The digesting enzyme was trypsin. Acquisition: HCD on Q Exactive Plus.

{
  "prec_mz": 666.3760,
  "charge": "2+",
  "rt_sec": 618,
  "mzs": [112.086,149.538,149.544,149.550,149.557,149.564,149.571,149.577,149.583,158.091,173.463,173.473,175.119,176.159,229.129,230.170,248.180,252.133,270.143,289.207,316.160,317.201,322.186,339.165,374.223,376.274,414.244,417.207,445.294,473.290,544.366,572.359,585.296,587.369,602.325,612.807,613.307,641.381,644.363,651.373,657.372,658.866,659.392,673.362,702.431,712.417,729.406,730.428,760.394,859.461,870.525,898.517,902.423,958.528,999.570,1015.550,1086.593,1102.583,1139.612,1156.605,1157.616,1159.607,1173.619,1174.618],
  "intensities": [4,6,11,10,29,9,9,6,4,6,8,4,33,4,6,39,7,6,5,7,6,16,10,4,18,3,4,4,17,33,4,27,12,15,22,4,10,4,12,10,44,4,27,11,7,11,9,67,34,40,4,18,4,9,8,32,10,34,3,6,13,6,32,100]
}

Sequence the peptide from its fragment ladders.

The precursor has m/z 666.3760 and charge 2+, which gives a neutral mass of 1330.737 Da.

y series read C-terminus first; origin at water plus a proton (19.018):
y1 175.119: +156.101 = R
y? 602.325: +427.206 = an unread stretch
y? 673.362: +71.037 = A
y? 760.394: +87.032 = S
y? 859.461: +99.067 = V
y? 958.528: +99.067 = V
y? 1015.550: +57.022 = G
Whole peptide (MH+) minus the last y ion: 316.19 = S with the terminal +229.16

b ions: N-terminus first, starting mass one proton (1.007):
b1 317.201: +316.194 = S with the terminal +229.16
b2 374.223: +57.022 = G
b3 473.290: +99.067 = V
b4 572.359: +99.069 = V
b5 659.392: +87.033 = S
b6 730.428: +71.036 = A
b8 898.517: +168.089 = a gap that could be A + P
b9 999.570: +101.053 = T
b10 1086.593: +87.023 = S
Gap between the last b ion and the whole peptide (MH+, less water): 227.14 = a gap that could be A + R, or L/I + N, or Q + V

Given the precursor mass, the b ion at 1086.593 and the y ion at 175.119 break bonds that are 71.04 apart: A

Reading, N- to C-terminus: [TMT6plex]-SGVVSA<gap 168.089>TSAR (unresolved stretches are given as masses).

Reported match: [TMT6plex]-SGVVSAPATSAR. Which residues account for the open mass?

168.089: PA, 168.090 by calculation
The whole peptide comes to 1330.741 Da, against 1330.737 measured.

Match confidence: 0.99
Peak annotations: [(730.428, "b6"), (657.372, "precursor-H2O²⁺"), (859.461, "y9"), (230.170, "intact tag"), (760.394, "y8"), (473.290, "b3"), (175.119, "y1"), (1015.550, "y11"), (572.359, "b4"), (659.392, "b5"), (602.325, "y6"), (898.517, "b8"), (374.223, "b2"), (445.294, "a3"), (317.201, "b1"), (585.296, "y6-NH3"), (673.362, "y7"), (712.417, "b6-H2O"), (1086.593, "b10"), (958.528, "y10"), (999.570, "b9"), (702.431, "a6"), (289.207, "a1"), (158.091, "y1-NH3"), (229.129, "y2-NH3"), (252.133, "internal PAT-H2O"), (316.160, "y3-NH3"), (270.143, "internal PAT"), (641.381, "b5-H2O"), (112.086, "imm. R-NH3"), (417.207, "y4-NH3"), (544.366, "a4"), (870.525, "a8")]